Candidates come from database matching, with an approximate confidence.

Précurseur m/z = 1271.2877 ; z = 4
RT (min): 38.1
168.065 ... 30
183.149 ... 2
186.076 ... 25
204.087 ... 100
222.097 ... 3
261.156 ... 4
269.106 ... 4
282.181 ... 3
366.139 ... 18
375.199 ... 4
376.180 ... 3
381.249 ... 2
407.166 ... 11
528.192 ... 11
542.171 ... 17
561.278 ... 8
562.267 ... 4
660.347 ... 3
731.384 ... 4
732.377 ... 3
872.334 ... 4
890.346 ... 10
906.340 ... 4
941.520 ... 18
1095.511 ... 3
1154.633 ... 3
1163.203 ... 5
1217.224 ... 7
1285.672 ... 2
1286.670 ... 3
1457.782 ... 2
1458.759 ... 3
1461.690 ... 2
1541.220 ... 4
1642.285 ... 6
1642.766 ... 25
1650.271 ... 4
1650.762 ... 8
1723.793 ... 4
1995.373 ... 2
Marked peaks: nothing assigned
Best hit: no peptide assigned
Neutral mass: 5081.122 Da

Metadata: The digesting enzyme was trypsin. Fragmentation = HCD.